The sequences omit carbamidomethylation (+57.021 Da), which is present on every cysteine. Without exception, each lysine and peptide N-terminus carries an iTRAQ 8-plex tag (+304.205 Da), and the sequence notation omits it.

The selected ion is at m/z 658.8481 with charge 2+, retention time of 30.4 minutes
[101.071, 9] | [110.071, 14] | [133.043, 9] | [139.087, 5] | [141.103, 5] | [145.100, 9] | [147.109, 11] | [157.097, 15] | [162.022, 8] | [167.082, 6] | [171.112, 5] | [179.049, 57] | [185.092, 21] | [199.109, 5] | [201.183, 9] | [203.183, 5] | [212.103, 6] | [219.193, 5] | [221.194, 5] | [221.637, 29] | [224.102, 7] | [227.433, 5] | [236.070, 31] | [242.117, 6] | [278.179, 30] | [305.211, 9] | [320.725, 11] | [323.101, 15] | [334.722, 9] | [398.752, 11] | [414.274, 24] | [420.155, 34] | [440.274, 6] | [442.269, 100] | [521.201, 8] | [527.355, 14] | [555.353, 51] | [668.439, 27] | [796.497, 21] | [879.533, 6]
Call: HLIQTPSGC
Assignment confidence: secure
Molecular formula: C49[13C]7H93N16[15N]O17S; Mass error: -3.4 ppm; Bonds covered: 8 of 8; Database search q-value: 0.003
Ion assignments: 442.269 is b1 | 179.049 is y1 | 555.353 is b2 | 420.155 is y4 | 236.070 is y2 | 668.439 is b3 | 414.274 is a1 | 185.092 is int. PS | 796.497 is b4 | 323.101 is y3 | 157.097 is int. PS-28 | 110.071 is imm H | 527.355 is a2 | 398.752 is b4^2+ | 101.071 is imm Q | 305.211 is tag ion | 133.043 is imm C(cam) | 521.201 is y5 | 879.533 is b5-18 | 440.274 is b5-18^2+ | 167.082 is int. PS-18 | 171.112 is int. TP-28 | 199.109 is int. TP

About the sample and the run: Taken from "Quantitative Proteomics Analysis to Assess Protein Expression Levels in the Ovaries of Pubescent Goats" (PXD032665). The material is from Capra hircus. The sample: strain: Anhui white goat; material: ovary; itraq mix: prepubertal and pubertal ovaries. Protease used: trypsin. Instrument = Q Exactive HF.